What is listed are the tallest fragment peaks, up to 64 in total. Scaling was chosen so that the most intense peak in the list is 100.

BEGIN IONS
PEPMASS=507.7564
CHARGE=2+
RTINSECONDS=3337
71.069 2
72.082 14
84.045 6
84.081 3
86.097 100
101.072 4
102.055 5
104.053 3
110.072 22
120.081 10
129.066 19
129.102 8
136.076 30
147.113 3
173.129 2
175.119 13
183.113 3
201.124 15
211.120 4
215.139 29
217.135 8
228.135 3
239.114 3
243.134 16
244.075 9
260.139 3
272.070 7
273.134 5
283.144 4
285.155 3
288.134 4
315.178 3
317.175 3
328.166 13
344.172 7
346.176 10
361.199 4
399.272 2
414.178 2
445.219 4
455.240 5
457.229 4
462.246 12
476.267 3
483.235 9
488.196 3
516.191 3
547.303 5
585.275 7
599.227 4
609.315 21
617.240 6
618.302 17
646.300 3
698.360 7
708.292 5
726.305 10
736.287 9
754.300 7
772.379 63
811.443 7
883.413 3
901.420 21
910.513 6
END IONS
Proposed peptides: {"IEYFTWR": "99%"}
Modifications: none; Elemental formula: C50H67N11O12; Calculated monoisotopic mass: 1013.4971 Da; Precursor error: +1.2 ppm; Matched intensity: 54%; Bond coverage: 6 of 6; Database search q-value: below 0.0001; Residues the ladder does not order: none
Fragment ions:
84.045 Imm-E-H2O
86.097 Imm-L/I
102.055 Imm-E
120.081 Imm-F
136.076 Imm-Y
175.119 y1
215.139 a2
243.134 b2
260.139 internal TW-CO
288.134 internal TW
344.172 y2-NH3
361.199 y2
445.219 y3-NH3
462.246 y3
609.315 y4
772.379 y5
883.413 y6-H2O
901.420 y6
Looks chimeric with: DLGVQVVILGHSER, charge 3, m/z 507.95; its peaks: y5 585.275, y6 698.360, y7 811.443, y8 910.513

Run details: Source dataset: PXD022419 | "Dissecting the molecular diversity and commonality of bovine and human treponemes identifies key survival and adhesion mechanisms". Conditions of this sample: organism: Treponema phagedenis; material: cell pellet. Digestion was done with trypsin. Acquisition instrument: Q Exactive.